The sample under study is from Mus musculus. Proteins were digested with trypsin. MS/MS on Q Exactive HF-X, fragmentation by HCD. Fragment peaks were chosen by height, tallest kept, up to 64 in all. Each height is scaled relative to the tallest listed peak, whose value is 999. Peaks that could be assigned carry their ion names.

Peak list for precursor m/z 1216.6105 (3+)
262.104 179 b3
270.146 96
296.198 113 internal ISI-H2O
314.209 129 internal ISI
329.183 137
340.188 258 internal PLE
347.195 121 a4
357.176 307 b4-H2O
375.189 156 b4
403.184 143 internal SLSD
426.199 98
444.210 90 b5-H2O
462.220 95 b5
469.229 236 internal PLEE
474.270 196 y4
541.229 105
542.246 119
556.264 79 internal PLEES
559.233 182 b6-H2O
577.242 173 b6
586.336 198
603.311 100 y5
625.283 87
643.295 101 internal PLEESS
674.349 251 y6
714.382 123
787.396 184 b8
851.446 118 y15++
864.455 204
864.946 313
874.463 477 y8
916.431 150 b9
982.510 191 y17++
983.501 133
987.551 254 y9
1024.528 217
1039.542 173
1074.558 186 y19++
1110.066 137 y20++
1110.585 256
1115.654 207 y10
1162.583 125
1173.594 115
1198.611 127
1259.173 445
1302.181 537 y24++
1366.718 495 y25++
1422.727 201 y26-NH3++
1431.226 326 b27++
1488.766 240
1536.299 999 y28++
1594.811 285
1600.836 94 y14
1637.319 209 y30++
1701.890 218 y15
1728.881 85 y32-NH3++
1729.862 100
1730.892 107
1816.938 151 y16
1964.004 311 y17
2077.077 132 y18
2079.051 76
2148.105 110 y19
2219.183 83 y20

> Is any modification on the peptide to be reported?
Negative.

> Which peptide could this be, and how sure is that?
SSSLSDPLEESSPIAAIFDTENLEKISIAEGIER [confident]

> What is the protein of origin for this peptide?
Desmoplakin (Dsp, E9Q557), residues 2618 to 2651.

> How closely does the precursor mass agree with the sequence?
Calculated m/z 1216.6107 implies an error of -0.1 ppm.